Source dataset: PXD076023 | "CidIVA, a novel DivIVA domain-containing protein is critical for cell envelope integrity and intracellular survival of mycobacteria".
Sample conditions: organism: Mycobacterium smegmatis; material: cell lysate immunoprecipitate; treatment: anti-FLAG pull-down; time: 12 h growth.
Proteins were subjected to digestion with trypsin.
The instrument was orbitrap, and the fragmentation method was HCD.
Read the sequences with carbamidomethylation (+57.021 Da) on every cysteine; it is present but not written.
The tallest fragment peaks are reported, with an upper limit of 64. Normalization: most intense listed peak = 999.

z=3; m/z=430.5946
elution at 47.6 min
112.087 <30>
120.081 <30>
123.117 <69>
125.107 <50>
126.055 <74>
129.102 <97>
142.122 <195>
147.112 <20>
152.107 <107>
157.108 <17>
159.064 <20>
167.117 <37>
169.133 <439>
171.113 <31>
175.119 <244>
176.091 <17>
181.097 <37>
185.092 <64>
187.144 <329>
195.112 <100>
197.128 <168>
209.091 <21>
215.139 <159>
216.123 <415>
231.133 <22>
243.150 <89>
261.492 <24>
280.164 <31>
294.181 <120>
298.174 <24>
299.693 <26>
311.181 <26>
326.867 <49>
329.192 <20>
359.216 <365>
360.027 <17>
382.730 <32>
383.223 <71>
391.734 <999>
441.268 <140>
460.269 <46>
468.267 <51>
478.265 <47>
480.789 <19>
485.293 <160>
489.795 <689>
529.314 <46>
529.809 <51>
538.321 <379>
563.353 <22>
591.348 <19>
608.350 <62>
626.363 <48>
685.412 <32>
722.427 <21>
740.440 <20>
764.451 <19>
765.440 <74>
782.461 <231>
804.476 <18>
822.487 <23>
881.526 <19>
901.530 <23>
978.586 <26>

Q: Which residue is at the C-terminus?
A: R, that is, arginine.

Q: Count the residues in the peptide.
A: 12 residues.

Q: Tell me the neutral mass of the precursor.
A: Using (m/z − 1.00728) × 3, the mass is 1288.762 Da.

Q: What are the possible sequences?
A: LTPPVPSIPGRR
Assignment confidence: 99%
Next best: -

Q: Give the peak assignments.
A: 391.734 = y7^2 | 489.795 = y9^2 | 538.321 = y10^2 | 359.216 = y10^3 | 187.144 = a2 | 175.119 = y1 | 782.461 = y7 | 197.128 = b2-H2O | 485.293 = y4 | 215.139 = b2 | 441.268 = y8^2 | 294.181 = b3-H2O | 195.112 = PP internal | 243.150 = y4^2 | 765.440 = y7-NH3 | 383.223 = y7-NH3^2 | 185.092 = PS internal | 608.350 = PSIPGR internal | 529.809 = y10-NH3^2 | 468.267 = y4-NH3 | 326.867 = y9^3 | 478.265 = PPVPS internal | 529.314 = y10-H2O^2 | 167.117 = PP-CO internal | 382.730 = y7-H2O^2 | 685.412 = y6 | 280.164 = PSI-H2O internal | 112.087 = imm R-NH3 | 978.586 = y9 | 311.181 = PGR internal | 299.693 = y5^2 | 298.174 = PSI internal | 881.526 = y8 | 480.789 = y9-H2O^2 | 764.451 = y7-H2O | 591.348 = PPVPSI internal | 157.108 = y1-H2O